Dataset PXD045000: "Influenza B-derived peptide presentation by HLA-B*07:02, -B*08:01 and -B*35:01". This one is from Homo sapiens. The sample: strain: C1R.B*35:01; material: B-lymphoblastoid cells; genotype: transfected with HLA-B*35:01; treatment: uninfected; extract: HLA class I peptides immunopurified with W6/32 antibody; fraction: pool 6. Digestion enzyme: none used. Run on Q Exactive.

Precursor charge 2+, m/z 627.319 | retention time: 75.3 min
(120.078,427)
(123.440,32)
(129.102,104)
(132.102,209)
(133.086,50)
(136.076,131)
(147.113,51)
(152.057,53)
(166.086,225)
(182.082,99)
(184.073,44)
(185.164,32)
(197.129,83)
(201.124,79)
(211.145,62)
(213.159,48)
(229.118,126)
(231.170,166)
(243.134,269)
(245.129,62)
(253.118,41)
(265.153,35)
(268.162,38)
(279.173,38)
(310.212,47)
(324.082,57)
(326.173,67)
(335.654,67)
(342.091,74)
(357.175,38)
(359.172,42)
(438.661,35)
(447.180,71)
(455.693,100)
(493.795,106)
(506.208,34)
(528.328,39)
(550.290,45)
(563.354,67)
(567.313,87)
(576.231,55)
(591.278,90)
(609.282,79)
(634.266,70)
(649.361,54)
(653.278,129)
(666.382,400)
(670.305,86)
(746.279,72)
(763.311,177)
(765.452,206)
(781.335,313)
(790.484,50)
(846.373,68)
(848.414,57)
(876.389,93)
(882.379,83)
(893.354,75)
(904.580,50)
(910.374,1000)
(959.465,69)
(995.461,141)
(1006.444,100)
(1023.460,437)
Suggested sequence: FPFNM[Oxidation]QELVL [near certain, 99%]
Chemical formula: C59H88N12O16S | Calculated mass: 1252.6162 Da | Explained intensity: 47% | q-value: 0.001 | Protein's organism: Homo sapiens | Measured neutral mass: 1252.623 Da
Ions assigned:
(120.078,427) (?)
(123.440,32) (?)
(129.102,104) (?)
(132.102,209) (y1)
(133.086,50) (?)
(136.076,131) (?)
(147.113,51) (?)
(152.057,53) (?)
(166.086,225) (?)
(182.082,99) (?)
(184.073,44) (?)
(185.164,32) (?)
(197.129,83) (?)
(201.124,79) (?)
(211.145,62) (?)
(213.159,48) (y2-H2O)
(229.118,126) (?)
(231.170,166) (y2)
(243.134,269) (internal-EL)
(245.129,62) (b2)
(253.118,41) (?)
(265.153,35) (?)
(268.162,38) (?)
(279.173,38) (?)
(310.212,47) (?)
(324.082,57) (?)
(326.173,67) (?)
(335.654,67) (?)
(342.091,74) (?)
(357.175,38) (?)
(359.172,42) (internal-PFN)
(438.661,35) (?)
(447.180,71) (?)
(455.693,100) (?)
(493.795,106) (?)
(506.208,34) (internal-PFNM[Oxidation])
(528.328,39) (?)
(550.290,45) (?)
(563.354,67) (?)
(567.313,87) (?)
(576.231,55) (?)
(591.278,90) (?)
(609.282,79) (?)
(634.266,70) (internal-PFNM[Oxidation]Q)
(649.361,54) (?)
(653.278,129) (b5)
(666.382,400) (?)
(670.305,86) (?)
(746.279,72) (?)
(763.311,177) (internal-PFNM[Oxidation]QE)
(765.452,206) (?)
(781.335,313) (b6)
(790.484,50) (?)
(846.373,68) (b7-CH4SO)
(848.414,57) (?)
(876.389,93) (?)
(882.379,83) (a7)
(893.354,75) (b7-NH3)
(904.580,50) (?)
(910.374,1000) (b7)
(959.465,69) (b8-CH4SO)
(995.461,141) (a8)
(1006.444,100) (b8-NH3)
(1023.460,437) (b8)